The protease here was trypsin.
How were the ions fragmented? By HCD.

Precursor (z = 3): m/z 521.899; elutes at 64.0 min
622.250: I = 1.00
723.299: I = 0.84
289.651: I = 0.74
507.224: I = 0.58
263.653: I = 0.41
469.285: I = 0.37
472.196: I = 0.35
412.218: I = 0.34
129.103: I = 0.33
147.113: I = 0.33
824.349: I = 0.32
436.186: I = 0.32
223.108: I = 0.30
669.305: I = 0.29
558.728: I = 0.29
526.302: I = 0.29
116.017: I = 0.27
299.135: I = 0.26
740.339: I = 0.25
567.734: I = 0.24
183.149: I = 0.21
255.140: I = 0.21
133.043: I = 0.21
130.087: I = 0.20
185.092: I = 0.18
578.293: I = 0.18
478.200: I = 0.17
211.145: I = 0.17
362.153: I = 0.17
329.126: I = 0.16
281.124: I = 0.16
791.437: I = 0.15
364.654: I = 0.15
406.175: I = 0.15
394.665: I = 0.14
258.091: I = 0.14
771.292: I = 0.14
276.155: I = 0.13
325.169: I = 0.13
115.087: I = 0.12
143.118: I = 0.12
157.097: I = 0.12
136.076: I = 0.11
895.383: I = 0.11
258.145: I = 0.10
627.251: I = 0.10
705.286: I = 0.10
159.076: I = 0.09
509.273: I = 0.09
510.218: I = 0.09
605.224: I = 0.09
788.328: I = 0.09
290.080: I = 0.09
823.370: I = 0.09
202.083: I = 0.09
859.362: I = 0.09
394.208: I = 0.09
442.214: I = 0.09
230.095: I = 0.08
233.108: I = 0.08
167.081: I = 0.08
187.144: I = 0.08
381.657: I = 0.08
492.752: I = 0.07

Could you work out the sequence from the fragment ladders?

The neutral mass of the precursor (m/z 521.899, 3+) is 1562.675 Da.

In the y series, reading runs from the C-terminus and begins at water plus a proton (19.018):
y1 147.113: +128.095 = K
y2 276.155: +129.042 = E
y3 436.186: +160.031 = C(+57.02)
y4 507.224: +71.038 = A
y5 622.250: +115.026 = possibly D
y6 723.299: +101.049 = T
y7 824.349: +101.050 = T
y8 895.383: +71.034 = A
Whole peptide (MH+) minus the last y ion: 668.30 = an unassigned stretch

Here is the b series, read from the N-terminus and starting from a proton (1.007):
b2 211.145: +210.138 = a gap that may be L/I + P (this step gives no order)
b4 412.218: +201.073 = a gap that may be N + S (this step gives no order)
b5 509.273: +97.055 = P
b6 669.305: +160.032 = C(+57.02)
b7 740.339: +71.034 = A

What the steps support is (210.138 Da)(201.073 Da)PC[+57.0215]ATT(115.026 Da)AC[+57.0215]EK; they leave the rest open.

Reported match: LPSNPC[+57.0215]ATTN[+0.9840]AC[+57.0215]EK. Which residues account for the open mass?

The gap of 210.138 is LP, calculated 210.137.
The gap of 201.073 is SN, calculated 201.075.
The gap of 115.026 is N[+0.9840], calculated 115.027.
The whole peptide comes to 1562.670 Da, against 1562.675 measured.

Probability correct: 99%
Ion assignments: 129.103 [y1-H2O] | 130.087 [y1-NH3] | 133.043 [imm(C(cam))] | 147.113 [y1] | 157.097 [internal PS-CO] | 167.081 [internal PS-H2O] | 183.149 [a2] | 185.092 [internal PS] | 202.083 [internal SN] | 211.145 [b2] | 230.095 [internal PC[+57.0215]-CO] | 258.091 [internal PC[+57.0215]] | 258.145 [y2-H2O] | 276.155 [y2] | 281.124 [internal PSN-H2O] | 290.080 [internal C[+57.0215]E] | 299.135 [internal PSN] | 329.126 [internal PC[+57.0215]A] | 362.153 [y6 2+] | 394.208 [b4-H2O] | 412.218 [b4] | 436.186 [y3] | 507.224 [y4] | 509.273 [b5] | 567.734 [y10-H2O 2+] | 605.224 [y5-NH3] | 622.250 [y5] | 627.251 [internal PSNPC[+57.0215]A] | 669.305 [b6] | 705.286 [y6-H2O] | 723.299 [y6] | 740.339 [b7] | 823.370 [b8-H2O] | 824.349 [y7] | 895.383 [y8]